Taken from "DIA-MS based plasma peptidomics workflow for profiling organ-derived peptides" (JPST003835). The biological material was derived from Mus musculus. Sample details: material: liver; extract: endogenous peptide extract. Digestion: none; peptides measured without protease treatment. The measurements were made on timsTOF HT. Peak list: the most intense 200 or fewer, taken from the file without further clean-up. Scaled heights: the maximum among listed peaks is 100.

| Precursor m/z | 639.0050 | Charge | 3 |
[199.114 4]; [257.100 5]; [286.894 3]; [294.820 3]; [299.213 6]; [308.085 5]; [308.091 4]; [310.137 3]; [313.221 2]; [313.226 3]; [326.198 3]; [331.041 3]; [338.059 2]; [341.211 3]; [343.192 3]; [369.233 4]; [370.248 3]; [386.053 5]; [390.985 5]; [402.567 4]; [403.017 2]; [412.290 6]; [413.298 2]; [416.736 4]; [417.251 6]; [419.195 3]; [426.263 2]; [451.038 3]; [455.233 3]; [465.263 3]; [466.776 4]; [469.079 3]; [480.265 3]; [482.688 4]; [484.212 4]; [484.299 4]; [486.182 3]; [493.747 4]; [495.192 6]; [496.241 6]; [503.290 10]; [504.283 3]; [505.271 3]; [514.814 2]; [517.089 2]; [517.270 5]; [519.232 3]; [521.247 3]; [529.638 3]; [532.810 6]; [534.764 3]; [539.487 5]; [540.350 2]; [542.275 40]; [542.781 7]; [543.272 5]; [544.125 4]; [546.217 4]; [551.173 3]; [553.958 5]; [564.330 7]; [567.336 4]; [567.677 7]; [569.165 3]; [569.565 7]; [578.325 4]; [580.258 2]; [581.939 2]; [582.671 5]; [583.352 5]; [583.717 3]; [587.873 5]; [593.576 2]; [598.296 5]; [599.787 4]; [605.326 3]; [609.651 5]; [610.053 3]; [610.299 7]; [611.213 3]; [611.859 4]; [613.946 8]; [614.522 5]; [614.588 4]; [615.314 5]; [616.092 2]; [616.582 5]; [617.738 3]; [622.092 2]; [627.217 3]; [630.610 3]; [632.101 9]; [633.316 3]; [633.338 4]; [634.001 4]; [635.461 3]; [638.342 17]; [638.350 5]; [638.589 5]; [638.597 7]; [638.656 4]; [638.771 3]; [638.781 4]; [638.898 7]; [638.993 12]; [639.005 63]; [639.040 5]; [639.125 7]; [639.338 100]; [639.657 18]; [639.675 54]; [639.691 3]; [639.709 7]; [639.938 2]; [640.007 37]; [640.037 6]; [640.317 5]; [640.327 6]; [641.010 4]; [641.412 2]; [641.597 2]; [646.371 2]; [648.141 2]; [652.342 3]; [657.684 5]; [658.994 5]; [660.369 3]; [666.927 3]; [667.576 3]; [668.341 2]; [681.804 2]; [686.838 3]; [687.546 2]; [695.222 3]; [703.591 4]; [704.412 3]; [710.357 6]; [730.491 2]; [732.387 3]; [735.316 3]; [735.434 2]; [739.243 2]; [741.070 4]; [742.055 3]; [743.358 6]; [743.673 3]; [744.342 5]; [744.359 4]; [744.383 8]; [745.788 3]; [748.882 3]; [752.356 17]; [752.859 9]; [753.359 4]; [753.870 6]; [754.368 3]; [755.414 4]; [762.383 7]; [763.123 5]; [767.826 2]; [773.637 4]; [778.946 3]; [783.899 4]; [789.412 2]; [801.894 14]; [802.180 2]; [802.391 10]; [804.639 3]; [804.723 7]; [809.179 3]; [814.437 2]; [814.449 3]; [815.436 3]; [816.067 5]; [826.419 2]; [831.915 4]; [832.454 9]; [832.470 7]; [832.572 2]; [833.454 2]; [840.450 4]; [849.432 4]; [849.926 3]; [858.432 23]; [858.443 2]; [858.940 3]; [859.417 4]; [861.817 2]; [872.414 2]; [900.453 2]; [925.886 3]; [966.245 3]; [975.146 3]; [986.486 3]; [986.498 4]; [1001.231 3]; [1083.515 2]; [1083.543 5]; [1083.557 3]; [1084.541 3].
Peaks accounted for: 503.290 y4; 986.486 y8; 493.747 y8++; 1083.543 y9 +P; 542.275 y9++; 752.356 y12++ +QYE; 801.894 y13++ +V; 858.432 y14++ +L; 313.226 b3 +AKL; 412.290 b4 +V; 540.350 b5 +Q; 832.454 b7 +YE; 416.736 b7++; 465.263 b8++ +P; 615.314 y5-NH3; 743.358 y6-H2O; 744.342 y6-NH3; 872.414 y7-NH3; 849.432 y14-H2O++; 814.449 b7-H2O; 815.436 b7-NH3; 505.271 b9-NH3++; 762.383 b13-NH3++; 840.450 b14-NH3++; 639.005 prec+++; 504.283 internal-LVQY; 413.298 b4 iso1; 542.781 y9++ iso1; 639.338 prec+++ iso1; 639.675 prec+++ iso2; 744.359 y6-H2O iso1; 752.859 y12++ iso1; 753.359 y12++ iso2; 802.391 y13++ iso1; 833.454 b7 iso1; 849.926 y14-H2O++ iso1; 858.940 y14++ iso1; 1084.541 y9 iso1
Candidates, best first:
  AKLVQYEPPQEEKRAE: 0.90
Mods: none
Elemental formula: C84H135N23O28
Monoisotopic mass: 1913.9847 Da
Mass error: +4.4 ppm
Matched intensity: 40%
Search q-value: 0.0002
Protein match: c-Myc-binding protein (Mycbp, Q9EQS3)
Neutral mass: 1913.993 Da
Stretches of unproven order: A1-K2, Y6-E7, P9-E12, K13-E16